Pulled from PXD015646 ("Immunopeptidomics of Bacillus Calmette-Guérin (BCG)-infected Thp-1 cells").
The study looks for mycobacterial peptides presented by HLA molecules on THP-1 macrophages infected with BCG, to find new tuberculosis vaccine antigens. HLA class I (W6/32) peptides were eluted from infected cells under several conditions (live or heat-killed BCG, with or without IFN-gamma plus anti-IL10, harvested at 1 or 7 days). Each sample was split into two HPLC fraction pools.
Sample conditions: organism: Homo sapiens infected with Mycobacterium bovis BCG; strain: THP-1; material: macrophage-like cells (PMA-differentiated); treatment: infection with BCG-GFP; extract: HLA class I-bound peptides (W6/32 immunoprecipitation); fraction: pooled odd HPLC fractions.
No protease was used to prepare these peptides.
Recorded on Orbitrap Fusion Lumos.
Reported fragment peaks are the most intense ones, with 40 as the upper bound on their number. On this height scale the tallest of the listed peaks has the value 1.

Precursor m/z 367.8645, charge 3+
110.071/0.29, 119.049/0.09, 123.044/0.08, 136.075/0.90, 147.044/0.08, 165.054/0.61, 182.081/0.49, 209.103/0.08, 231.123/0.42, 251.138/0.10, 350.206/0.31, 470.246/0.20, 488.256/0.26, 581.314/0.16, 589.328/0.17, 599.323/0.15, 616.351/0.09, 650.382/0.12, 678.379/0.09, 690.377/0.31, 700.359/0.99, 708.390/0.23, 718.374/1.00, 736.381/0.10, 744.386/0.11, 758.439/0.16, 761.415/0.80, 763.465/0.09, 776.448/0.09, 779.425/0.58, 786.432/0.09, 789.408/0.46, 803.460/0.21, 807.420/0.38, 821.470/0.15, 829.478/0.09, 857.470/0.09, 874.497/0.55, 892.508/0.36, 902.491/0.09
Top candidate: EGRQKHALY
Posterior probability: 99%
Modifications: none; Formula: C48H76N16O14; Calculated monoisotopic mass: 1100.5727 Da; Precursor mass error: -0.9 ppm; Intensity explained: 42%; Bond coverage: 4 of 8; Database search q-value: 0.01; Neutral mass: 1100.572 Da; Order not shown by the fragments: E1-K5
Fragment matches: {"imm(H)": 110.071, "imm(Y)": 136.075, "y(1)": 182.081, "b(5)-H2O": 581.314, "b(5)": 599.323, "a(6)": 708.390, "b(6)-H2O": 718.374, "b(6)": 736.381, "a(7)": 779.425, "b(7)-H2O": 789.408, "b(7)": 807.420, "b(8)-H2O": 902.491}